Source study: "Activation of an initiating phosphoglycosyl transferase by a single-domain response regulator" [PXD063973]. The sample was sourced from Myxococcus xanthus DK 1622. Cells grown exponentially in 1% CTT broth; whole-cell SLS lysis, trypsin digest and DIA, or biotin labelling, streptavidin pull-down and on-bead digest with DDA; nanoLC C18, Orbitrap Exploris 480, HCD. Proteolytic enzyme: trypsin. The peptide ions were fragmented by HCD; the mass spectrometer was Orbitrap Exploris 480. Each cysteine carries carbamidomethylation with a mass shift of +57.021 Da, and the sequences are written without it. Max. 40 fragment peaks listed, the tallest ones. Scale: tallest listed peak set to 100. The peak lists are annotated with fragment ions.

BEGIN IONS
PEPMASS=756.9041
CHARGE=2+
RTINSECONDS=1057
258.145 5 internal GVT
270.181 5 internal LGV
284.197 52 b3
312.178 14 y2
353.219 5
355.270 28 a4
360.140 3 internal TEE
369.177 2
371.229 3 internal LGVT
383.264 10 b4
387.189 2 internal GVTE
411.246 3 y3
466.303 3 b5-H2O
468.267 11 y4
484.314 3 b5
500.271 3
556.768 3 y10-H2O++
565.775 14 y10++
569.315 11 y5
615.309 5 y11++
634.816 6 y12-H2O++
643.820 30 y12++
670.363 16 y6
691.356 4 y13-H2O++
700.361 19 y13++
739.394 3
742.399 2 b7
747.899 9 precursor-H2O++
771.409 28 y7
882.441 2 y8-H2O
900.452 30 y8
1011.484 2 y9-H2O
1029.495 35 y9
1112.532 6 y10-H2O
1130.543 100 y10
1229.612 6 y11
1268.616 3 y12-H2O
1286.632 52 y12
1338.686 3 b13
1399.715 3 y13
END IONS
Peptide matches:
#1 ILGVTEETTTGVHR (99%)
Precursor mass error: -0.5 ppm
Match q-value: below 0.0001
From protein: Adenosylhomocysteinase (ahcY, Q1CY84)
Taxon: Myxococcus xanthus
Observed mass: 1511.794 Da